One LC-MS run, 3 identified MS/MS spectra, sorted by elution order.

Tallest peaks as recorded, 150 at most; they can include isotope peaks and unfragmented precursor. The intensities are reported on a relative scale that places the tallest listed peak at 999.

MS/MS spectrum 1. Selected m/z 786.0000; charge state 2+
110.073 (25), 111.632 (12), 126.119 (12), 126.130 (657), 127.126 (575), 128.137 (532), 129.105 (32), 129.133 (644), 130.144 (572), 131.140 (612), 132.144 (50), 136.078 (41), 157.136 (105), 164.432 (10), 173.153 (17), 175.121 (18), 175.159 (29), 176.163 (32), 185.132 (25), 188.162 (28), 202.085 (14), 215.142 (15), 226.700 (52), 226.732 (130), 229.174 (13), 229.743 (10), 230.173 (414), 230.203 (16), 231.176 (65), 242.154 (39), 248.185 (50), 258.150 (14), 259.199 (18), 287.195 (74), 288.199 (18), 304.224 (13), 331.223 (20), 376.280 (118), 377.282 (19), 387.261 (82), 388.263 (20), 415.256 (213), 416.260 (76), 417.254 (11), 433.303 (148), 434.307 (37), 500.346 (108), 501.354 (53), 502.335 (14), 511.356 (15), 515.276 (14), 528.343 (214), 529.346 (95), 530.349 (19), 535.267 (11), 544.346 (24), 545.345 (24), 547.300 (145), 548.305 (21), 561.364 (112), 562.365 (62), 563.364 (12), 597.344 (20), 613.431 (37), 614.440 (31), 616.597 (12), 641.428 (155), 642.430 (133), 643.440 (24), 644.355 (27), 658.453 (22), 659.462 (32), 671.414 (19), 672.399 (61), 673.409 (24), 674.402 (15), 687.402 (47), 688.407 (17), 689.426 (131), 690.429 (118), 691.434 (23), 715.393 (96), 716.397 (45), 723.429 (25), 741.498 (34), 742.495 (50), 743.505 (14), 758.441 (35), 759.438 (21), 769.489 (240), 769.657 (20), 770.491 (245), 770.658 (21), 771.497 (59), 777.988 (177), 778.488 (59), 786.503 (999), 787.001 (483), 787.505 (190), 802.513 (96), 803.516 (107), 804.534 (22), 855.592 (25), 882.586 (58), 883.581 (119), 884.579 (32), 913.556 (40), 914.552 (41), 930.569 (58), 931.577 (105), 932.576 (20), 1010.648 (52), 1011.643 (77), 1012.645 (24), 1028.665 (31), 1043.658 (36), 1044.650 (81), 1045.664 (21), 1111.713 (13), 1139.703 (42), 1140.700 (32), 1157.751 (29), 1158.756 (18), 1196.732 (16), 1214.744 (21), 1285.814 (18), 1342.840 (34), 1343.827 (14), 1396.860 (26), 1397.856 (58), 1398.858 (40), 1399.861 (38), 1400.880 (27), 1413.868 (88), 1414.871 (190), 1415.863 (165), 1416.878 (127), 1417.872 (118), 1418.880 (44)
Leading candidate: [+229.1629]-GQLLQIQQGK[+229.1629] (confidence 99%)
Modified residues: a TMT 6/10/11-plex tag on the N-terminus and a TMT 6/10/11-plex tag on K10; Mass error: +15.7 ppm; Bonds covered: 9 of 9; Protein: Phenylalanine--tRNA ligase alpha subunit, cytoplasmic (At4g39280, Q9T034); Protein positions: 131-140
Marked peaks: 126.119 (tag reporter), 126.130 (tag reporter), 127.126 (tag reporter), 128.137 (tag reporter), 129.133 (tag reporter), 130.144 (tag reporter), 131.140 (tag reporter), 132.144 (tag reporter isotope), 230.173 (whole tag), 231.176 (whole tag isotope), 259.199 (a1), 287.195 (b1), 288.199 (b1 isotope), 376.280 (y1), 377.282 (y1 isotope), 387.261 (a2), 388.263 (a2 isotope), 415.256 (b2), 416.260 (b2 isotope), 433.303 (y2), 434.307 (y2 isotope), 500.346 (a3), 501.354 (a3 isotope), 528.343 (b3), 529.346 (b3 isotope), 530.349 (b3 2nd isotope), 561.364 (y3), 562.365 (y3 isotope), 563.364 (y3 2nd isotope), 613.431 (a4), 641.428 (b4), 642.430 (b4 isotope), 643.440 (b4 2nd isotope), 671.414 (y4-H2O), 672.399 (y4-NH3), 673.409 (y4-NH3 isotope), 674.402 (y4-NH3 2nd isotope), 689.426 (y4), 690.429 (y4 isotope), 691.434 (y4 2nd isotope), 741.498 (a5), 769.489 (b5), 802.513 (y5), 930.569 (y6), 1043.658 (y7)

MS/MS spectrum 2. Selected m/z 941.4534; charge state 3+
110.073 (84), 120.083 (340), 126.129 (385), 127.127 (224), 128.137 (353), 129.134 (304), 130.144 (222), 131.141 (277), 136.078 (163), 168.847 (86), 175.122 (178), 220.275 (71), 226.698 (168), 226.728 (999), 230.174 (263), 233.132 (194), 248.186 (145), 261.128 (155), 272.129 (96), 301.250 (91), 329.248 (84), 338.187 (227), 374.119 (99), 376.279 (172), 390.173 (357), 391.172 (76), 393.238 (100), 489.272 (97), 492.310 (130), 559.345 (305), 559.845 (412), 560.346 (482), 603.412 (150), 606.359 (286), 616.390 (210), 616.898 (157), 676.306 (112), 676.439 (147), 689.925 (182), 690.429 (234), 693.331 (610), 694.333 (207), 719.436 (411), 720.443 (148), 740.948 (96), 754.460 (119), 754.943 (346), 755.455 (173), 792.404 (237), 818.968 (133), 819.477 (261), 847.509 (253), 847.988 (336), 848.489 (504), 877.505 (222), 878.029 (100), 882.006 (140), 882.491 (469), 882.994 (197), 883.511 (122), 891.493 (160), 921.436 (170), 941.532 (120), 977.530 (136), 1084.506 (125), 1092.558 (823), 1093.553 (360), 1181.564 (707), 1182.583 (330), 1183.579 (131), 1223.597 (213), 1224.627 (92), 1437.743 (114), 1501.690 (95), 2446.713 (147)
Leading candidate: [+229.1629]-YVGGIEEDMVDGFPYEVPEEYR (confidence 99%)
Modified residues: a TMT 6/10/11-plex tag on the N-terminus; Mass error: +13.7 ppm; Bonds covered: 15 of 21
Marked peaks: 120.083 (F immonium), 126.129 (tag reporter), 127.127 (tag reporter), 128.137 (tag reporter), 129.134 (tag reporter), 130.144 (tag reporter), 131.141 (tag reporter), 136.078 (Y immonium), 175.122 (y1), 230.174 (whole tag), 272.129 (int VDG), 338.187 (y2), 374.119 (int EED), 390.173 (int PYE), 391.172 (int PYE isotope), 393.238 (b1), 492.310 (b2), 606.359 (b4), 676.306 (y5-NH3), 693.331 (y5), 694.333 (y5 isotope), 719.436 (b5), 720.443 (b5 isotope), 792.404 (y6), 848.489 (b6), 921.436 (y7), 977.530 (b7), 1084.506 (y8), 1092.558 (b8), 1093.553 (b8 isotope), 1181.564 (y9), 1182.583 (y9 isotope), 1183.579 (y9 2nd isotope), 1223.597 (b9)

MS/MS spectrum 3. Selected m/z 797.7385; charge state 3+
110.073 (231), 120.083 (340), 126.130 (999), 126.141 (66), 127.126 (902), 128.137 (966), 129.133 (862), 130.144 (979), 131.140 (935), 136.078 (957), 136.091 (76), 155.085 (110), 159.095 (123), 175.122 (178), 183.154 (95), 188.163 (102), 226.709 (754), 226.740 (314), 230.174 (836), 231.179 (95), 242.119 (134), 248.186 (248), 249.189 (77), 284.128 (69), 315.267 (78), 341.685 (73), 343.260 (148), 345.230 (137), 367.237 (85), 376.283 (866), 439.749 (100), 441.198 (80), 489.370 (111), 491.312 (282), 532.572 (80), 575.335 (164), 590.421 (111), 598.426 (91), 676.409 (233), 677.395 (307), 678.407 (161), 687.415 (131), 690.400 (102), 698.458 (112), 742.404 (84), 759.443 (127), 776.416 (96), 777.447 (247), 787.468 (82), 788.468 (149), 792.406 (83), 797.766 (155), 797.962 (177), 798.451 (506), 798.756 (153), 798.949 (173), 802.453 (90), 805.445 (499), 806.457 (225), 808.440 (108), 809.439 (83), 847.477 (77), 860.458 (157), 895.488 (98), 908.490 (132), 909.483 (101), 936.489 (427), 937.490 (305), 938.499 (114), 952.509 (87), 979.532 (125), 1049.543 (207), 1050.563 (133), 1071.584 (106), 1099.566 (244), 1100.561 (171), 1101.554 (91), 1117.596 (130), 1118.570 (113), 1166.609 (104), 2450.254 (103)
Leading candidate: [+229.1629]-IGFEEMYVGSPGSMWDK[+229.1629] (confidence 99%)
Modified residues: a TMT 6/10/11-plex tag on the N-terminus and a TMT 6/10/11-plex tag on K17; Mass error: +10.2 ppm; Bonds covered: 11 of 16
Marked peaks: 120.083 (F immonium), 126.130 (tag reporter), 127.126 (tag reporter), 128.137 (tag reporter), 129.133 (tag reporter), 130.144 (tag reporter), 131.140 (tag reporter), 136.078 (Y immonium), 155.085 (int PG), 159.095 (W immonium), 230.174 (whole tag), 231.179 (whole tag isotope), 242.119 (int GSP), 315.267 (a1), 343.260 (b1), 376.283 (y1), 491.312 (y2), 676.409 (b4), 677.395 (y3), 678.407 (y3 isotope), 777.447 (a5), 805.445 (b5), 806.457 (b5 isotope), 808.440 (y4), 809.439 (y4 isotope), 908.490 (a6), 909.483 (a6 isotope), 936.489 (b6), 937.490 (b6 isotope), 938.499 (b6 2nd isotope), 952.509 (y6), 1049.543 (y7), 1050.563 (y7 isotope), 1099.566 (b7), 1100.561 (b7 isotope), 1101.554 (b7 2nd isotope), 1118.570 (y8-H2O)

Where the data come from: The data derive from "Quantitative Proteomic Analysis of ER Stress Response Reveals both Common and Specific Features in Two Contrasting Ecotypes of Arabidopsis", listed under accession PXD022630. Biological source: Arabidopsis thaliana. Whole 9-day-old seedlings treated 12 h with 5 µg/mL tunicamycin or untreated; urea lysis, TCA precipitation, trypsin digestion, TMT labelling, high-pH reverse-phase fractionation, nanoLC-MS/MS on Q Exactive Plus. The sample: material: whole seedlings. Proteolysis: trypsin. Which fragmentation method? HCD.